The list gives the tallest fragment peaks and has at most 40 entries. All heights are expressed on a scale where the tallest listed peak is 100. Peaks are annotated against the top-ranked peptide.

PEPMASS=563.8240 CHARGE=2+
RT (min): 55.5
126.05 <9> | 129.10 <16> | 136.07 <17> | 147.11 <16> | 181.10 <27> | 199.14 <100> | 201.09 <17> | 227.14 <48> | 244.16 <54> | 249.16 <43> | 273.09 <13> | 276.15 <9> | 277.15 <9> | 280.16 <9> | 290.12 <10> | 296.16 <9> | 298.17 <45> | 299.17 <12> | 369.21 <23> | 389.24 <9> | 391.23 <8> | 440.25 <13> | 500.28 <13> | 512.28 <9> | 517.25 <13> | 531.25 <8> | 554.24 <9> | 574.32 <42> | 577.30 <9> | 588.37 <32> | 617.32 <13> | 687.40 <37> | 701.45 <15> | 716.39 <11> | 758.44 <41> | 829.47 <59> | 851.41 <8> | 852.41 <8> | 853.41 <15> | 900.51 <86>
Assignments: {"y1-H2O": 129.10, "y1": 147.11, "a2": 199.14, "b2": 227.14, "y2": 276.15, "b3-H2O": 280.16, "b3": 298.17, "internal LGQ": 299.17, "b4": 369.21, "y3": 389.24, "b5": 440.25, "y5": 574.32, "y6": 687.40, "y7": 758.44, "y8": 829.47, "y9": 900.51}
Top hit: (+42.01)-ALAAALGQIEK (85%)
Precursor error: -5.3 ppm
Intensity explained: 60%
Backbone bonds with an ion: 8 of 10
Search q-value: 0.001
Stretches of unproven order: A1-L2, G7-Q8

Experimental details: The proteins were cleaved with trypsin. Setup: Orbitrap Fusion Lumos, HCD.